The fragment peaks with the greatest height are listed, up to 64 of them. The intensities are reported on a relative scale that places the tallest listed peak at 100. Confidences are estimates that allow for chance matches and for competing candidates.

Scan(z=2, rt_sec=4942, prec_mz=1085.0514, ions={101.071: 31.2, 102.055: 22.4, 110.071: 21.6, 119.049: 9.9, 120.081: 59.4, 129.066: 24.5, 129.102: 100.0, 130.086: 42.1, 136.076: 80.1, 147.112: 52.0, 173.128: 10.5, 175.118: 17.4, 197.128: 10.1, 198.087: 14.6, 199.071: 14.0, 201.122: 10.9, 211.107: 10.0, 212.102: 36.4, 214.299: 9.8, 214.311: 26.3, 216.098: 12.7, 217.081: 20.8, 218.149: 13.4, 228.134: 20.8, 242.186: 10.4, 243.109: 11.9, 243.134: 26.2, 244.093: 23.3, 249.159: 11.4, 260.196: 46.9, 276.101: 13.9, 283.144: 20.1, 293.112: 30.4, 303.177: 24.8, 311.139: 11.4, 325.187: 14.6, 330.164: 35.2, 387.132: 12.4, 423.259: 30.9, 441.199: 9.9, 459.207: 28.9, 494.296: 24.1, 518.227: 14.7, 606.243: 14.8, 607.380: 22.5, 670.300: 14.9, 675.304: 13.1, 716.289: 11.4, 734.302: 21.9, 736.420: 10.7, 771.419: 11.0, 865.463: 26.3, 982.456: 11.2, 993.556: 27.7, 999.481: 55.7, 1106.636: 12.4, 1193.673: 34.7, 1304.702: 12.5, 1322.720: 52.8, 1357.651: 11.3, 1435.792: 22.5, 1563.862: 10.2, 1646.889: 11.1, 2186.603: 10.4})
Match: TDLEM(ox)QIESLKEELAYLK
ID confidence: 0.99
Other candidates: n/a
PTMs: oxidation on M5 | Formula: C95H157N21O34S | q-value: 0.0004 | From protein: Keratin, type I cytoskeletal 19 (Krt19, P19001) | Species: Mus musculus | Neutral mass: 2168.088 Da | Order not fixed by the main ion series: T1-D2
Peaks accounted for:
* 147.112 = y1
* 260.196 = y2
* 423.259 = y3
* 494.296 = y4
* 607.380 = y5
* 736.420 = y6
* 865.463 = y7
* 993.556 = y8
* 1106.636 = y9
* 1193.673 = y10
* 1322.720 = y11
* 1435.792 = y12
* 1563.862 = y13
* 217.081 = b2
* 330.164 = b3
* 459.207 = b4
* 606.243 = b5
* 734.302 = b6
* 129.102 = y1-H2O
* 130.086 = y1-NH3
* 242.186 = y2-H2O
* 1304.702 = y11-H2O
* 1646.889 = y14-CH4SO
* 199.071 = b2-H2O
* 441.199 = b4-H2O
* 670.300 = b6-CH4SO
* 716.289 = b6-H2O
* 173.128 = internal SL-CO
* 201.122 = internal SL
* 243.134 = internal LE
* 276.101 = internal M(ox)Q
* 518.227 = internal LEM(ox)Q
* 101.071 = imm(Q)
* 102.055 = imm(E)
* 136.076 = imm(Y)

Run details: The sample was taken from Mus musculus. Sample conditions: strain: Fh1fl/fl cell line; material: cells; genotype: wild type (Fh1 floxed); time: 48 hours culture; extract: RIME immunoprecipitation, on-bead tryptic digest. Digestion of the proteins employed trypsin. Fragmentation was carried out by HCD, with Q Exactive HF as the instrument.